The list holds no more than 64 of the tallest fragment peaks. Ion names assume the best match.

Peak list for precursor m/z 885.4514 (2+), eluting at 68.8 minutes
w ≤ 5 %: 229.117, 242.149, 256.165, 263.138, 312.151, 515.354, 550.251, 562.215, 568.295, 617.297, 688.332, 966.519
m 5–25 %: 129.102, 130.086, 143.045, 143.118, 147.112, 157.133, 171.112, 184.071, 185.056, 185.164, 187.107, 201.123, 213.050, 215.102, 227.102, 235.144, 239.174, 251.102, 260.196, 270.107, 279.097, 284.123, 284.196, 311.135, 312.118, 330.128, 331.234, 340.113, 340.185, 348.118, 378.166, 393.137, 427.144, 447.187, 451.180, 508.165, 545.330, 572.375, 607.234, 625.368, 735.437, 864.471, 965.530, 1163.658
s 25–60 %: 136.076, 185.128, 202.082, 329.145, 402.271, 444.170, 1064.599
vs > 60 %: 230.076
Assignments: 147.112 [y1 +K] | 260.196 [y2 +L] | 331.234 [y3 +A] | 402.271 [y4 +A] | 515.354 [y5 +I] | 572.375 [y6 +G] | 735.437 [y7 +Y] | 965.530 [y9 +TE] | 1064.599 [y10 +V] | 1163.658 [y11 +V] | 230.076 [b2 +ND] | 329.145 [b3 +V] | 444.170 [b4 +D] | 607.234 [b5 +Y] | 129.102 [y1-H2O] | 130.086 [y1-NH3] | 213.050 [b2-NH3] | 311.135 [b3-H2O] | 312.118 [b3-NH3] | 427.144 [b4-NH3] | 202.082 [a2] | 143.118 [internal GI-CO] | 157.133 [internal IA-CO] | 171.112 [internal GI] | 185.128 [internal IA] | 187.107 [internal DV-CO] | 201.123 [internal VT] | 215.102 [internal DV] | 235.144 [internal YV-CO] | 242.149 [internal GIA] | 251.102 [internal DY-CO] | 256.165 [internal IAA] | 263.138 [internal YV] | 279.097 [internal DY] | 330.128 [internal DVD] | 378.166 [internal VDY] | 451.180 [internal TEYG] | 136.076 [immonium Y]
Top hit: NDVDYVVTEYGIAALK, secure, 99%
Formula: C80H124N18O27
Monoisotopic mass: 1768.8883 Da
Precursor mass error: -0.0 ppm
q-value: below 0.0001
Source protein: 4-hydroxybutyrate CoA-transferase (HMPREF9195_01873, A0AA87NTL5)
Position in protein: 382-397
Neutral mass: 1768.888 Da
Order taken from the database: N1-D2, T8-E9

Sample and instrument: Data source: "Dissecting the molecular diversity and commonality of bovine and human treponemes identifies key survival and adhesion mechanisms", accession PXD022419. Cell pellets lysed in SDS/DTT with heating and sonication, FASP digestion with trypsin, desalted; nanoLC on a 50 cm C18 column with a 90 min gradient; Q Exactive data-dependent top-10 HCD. Conditions of this sample: material: cell pellet. Digestion: trypsin. The instrument was Q Exactive.